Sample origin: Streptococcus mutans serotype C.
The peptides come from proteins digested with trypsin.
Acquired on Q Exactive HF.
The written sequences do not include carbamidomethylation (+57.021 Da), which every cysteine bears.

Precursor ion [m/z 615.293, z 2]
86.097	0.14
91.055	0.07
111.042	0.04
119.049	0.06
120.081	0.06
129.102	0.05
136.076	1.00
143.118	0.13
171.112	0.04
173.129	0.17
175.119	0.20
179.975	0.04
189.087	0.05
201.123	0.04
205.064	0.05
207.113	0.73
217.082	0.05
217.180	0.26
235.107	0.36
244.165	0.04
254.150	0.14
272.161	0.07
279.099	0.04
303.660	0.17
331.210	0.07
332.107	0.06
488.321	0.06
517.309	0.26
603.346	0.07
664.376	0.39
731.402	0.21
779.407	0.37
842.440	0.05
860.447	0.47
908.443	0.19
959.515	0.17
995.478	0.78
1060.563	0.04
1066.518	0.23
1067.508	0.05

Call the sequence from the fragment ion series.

The 2+ precursor at m/z 615.293 corresponds to a neutral mass of 1228.571 Da.

y ladder as read from the C-terminus, with water plus a proton (19.018) as the base:
y1 175.119: +156.101 = R
y(n) 331.210: +156.091 = tentatively R, or G + V, order unknown
y(n) 517.309: +186.099 = tentatively W, or S + V, order unknown
y(n) 664.376: +147.067 = F
y(n) 779.407: +115.031 = D
y(n) 908.443: +129.036 = E
y(n) 995.478: +87.035 = S
y(n) 1066.518: +71.040 = A
The gap from the last y ion to the whole peptide (MH+) is 163.06, which corresponds to Y

What the steps support is YASEDF[186.099][156.091]R; they leave the rest open.

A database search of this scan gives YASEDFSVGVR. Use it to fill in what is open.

186.099 Da is SV, whose residues add up to 186.100.
156.091 Da is GV, whose residues add up to 156.090.
The whole peptide comes to 1228.572 Da, against 1228.571 measured.

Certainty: secure
Peak annotations: {"imm Y": 136.08, "y9+": 995.48, "a2+": 207.11, "y6+": 664.38, "y7+": 779.41, "b2+": 235.11, "y5+": 517.31, "y10+": 1066.52, "y1+": 175.12, "y8+": 908.44, "y3+": 331.21, "int. SED": 332.11, "imm F": 120.08, "int. SE-CO": 189.09, "int. SE": 217.08}
Looks chimeric with: GLTVEQDTVLR [z=2] - b2+ 171.11, b3+ 272.16, y4+ 488.32, y5+ 603.35, y6+ 731.40, y7+ 860.45, y8+ 959.52, y9+ 1060.56